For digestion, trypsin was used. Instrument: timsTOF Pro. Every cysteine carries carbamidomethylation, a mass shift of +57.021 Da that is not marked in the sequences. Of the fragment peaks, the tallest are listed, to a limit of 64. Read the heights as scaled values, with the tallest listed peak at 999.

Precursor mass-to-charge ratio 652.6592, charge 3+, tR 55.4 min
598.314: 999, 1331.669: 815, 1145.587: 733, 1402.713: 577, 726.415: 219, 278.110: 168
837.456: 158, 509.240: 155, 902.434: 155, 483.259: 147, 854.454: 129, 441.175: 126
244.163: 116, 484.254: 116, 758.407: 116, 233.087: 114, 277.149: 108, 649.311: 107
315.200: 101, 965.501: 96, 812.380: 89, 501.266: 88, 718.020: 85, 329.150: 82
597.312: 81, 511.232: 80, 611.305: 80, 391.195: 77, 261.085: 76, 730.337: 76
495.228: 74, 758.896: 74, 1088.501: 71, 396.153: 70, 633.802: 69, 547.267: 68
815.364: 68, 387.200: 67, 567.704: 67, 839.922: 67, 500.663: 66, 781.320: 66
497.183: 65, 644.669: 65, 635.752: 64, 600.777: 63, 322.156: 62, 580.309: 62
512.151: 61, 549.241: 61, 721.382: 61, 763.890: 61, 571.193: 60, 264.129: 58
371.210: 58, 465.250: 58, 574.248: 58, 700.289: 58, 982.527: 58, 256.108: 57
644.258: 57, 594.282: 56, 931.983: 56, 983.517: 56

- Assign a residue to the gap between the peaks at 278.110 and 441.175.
  Gap 163.065: tyrosine (Y), residue mass 163.063.

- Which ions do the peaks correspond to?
  244.163: y2
315.200: y3
501.266: y5
598.314: y6
726.415: y7
982.527: y9
1145.587: y10
1331.669: y11
1402.713: y12
758.407: y13++
839.922: y14++
278.110: b2
441.175: b3
483.259: y5-H2O
580.309: y6-H2O
837.456: y8-NH3
965.501: y9-NH3
261.085: b2-NH3
812.380: b13-H2O++
391.195: internal NYL
549.241: internal AWYQ

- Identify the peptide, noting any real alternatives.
  YNYLAWYQQKPGEAPK
Confidence: near certain, 99%
Next best: none close

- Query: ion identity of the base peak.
  It is y6 at m/z 598.314: the last 6 residues (PGEAPK), charge 1+.

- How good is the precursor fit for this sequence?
  m/z calculated: 652.6599. Resulting error: -1.0 ppm.